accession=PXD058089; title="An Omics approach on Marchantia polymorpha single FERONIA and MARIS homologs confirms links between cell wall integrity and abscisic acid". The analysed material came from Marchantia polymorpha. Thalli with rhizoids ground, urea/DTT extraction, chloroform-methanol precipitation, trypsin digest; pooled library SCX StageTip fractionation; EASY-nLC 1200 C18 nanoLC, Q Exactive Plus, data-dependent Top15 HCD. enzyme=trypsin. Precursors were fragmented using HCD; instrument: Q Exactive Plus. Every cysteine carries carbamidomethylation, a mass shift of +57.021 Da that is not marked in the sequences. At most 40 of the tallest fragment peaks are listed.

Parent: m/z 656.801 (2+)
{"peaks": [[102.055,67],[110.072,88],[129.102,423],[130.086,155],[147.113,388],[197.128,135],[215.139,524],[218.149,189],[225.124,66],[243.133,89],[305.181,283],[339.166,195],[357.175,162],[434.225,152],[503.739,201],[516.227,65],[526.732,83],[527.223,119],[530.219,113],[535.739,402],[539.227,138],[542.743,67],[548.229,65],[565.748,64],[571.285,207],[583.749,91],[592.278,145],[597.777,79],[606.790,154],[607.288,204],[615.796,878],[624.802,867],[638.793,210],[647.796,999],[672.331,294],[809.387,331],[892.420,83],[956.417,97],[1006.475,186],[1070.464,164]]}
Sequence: EINM[+15.9949]HTHESAK (0.99)
Mods: oxidation on M4; Theoretical neutral mass: 1311.5877 Da; Bonds covered: 10 of 10; Protein: FAD-binding PCMH-type domain-containing protein (MARPO_0013s0153, A0A2R6XIP6); Species: Marchantia polymorpha; Residues whose order the peaks leave open: none
Fragment assignments:
mz,ion
147.11,y1
218.15,y2
305.18,y3
434.23,y4
571.29,y5
672.33,y6
809.39,y7
956.42,y8
1070.46,y9
535.74,y9²⁺
592.28,y10²⁺
243.13,b2
357.18,b3
548.23,b9²⁺
583.75,b10²⁺
129.10,y1-H2O
130.09,y1-NH3
892.42,y8-CH4SO
503.74,y9-CH4SO²⁺
526.73,y9-H2O²⁺
527.22,y9-NH3²⁺
225.12,b2-H2O
339.17,b3-H2O
539.23,b9-H2O²⁺
102.06,a1
215.14,a2
624.80,precursor-CH4SO²⁺
647.80,precursor-H2O²⁺
110.07,H immonium